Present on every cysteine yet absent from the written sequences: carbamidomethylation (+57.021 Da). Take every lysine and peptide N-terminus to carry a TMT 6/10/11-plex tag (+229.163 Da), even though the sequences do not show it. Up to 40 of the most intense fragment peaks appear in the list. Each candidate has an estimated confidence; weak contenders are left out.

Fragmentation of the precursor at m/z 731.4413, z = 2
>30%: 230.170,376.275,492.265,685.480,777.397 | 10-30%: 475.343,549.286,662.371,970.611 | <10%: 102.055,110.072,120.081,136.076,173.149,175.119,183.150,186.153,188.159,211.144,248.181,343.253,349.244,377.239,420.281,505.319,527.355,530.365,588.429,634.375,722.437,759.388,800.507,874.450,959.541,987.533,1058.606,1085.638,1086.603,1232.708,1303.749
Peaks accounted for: 120.081 -> F immonium; 183.150 -> internal-PL-CO; 211.144 -> internal-PL; 230.170 -> cleaved tag; 349.244 -> a1; 376.275 -> y1; 377.239 -> b1; 475.343 -> y2; 492.265 -> b2; 549.286 -> b3; 588.429 -> y3; 634.375 -> a4; 662.371 -> b4; 685.480 -> y4; 722.437 -> p-H2O(2+); 759.388 -> b5-H2O; 777.397 -> b5; 800.507 -> y5; 874.450 -> b6; 959.541 -> a7; 970.611 -> y7; 987.533 -> b7; 1058.606 -> a8; 1085.638 -> y8; 1086.603 -> b8
Proposed peptide: FDGIDPLVK (0.99)
Chemical formula: C63[13C]8H114N12[15N]2O18; Theoretical neutral mass: 1460.8645 Da; Precursor error: +2.5 ppm; Intensity explained: 90%; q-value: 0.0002; Neutral mass: 1460.868 Da; Stretches of unproven order: none

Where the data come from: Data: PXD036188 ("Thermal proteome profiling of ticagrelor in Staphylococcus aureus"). Sample source (organism): Staphylococcus aureus. Sample details: tmt mix: ticagrelor doses and temperatures (2D thermal proteome profiling). The protease here was trypsin. MS instrument: Q Exactive.